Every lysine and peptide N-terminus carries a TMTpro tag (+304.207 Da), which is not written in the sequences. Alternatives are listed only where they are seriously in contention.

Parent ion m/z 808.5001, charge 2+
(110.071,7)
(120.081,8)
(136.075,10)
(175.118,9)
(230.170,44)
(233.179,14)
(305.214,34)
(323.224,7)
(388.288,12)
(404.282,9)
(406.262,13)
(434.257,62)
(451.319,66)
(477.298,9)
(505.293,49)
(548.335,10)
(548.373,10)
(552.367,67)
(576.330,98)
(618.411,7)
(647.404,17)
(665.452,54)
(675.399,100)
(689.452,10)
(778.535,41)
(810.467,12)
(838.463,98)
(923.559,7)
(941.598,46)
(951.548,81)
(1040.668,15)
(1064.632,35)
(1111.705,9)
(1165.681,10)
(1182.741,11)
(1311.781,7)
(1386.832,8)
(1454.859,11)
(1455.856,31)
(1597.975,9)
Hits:
- EAAVYLLTK 99%
Mods: only the fixed ones
Monoisotopic mass: 1614.9842 Da
Error: +0.9 ppm
Share of listed intensity explained: 82%
Cleavages seen: 8 of 8
Protein: Microtubule-actin cross-linking factor 1, isoforms 1/2/3/4 (Macf1, Q9QXZ0)
Position in protein: 2482-2490
Precursor neutral mass: 1614.986 Da
Order taken from the database: none
Peak identities:
- 136.075: immonium Y
- 305.214: cleaved tag
- 406.262: a1
- 434.257: b1
- 451.319: y1
- 477.298: a2
- 505.293: b2
- 548.335: a3
- 552.367: y2
- 576.330: b3
- 647.404: a4
- 665.452: y3
- 675.399: b4
- 778.535: y4
- 810.467: a5
- 838.463: b5
- 941.598: y5
- 951.548: b6
- 1040.668: y6
- 1064.632: b7
- 1111.705: y7
- 1165.681: b8
- 1182.741: y8

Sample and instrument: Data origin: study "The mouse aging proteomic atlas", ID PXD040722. The biological source of the sample is Mus musculus. Recorded for this sample: strain: C57BL/6J; genotype: wild type; mixed in run: ages 6, 15, 24 and 30 months. Proteolytic enzyme: trypsin. What were the spectra measured on? Orbitrap Fusion Lumos.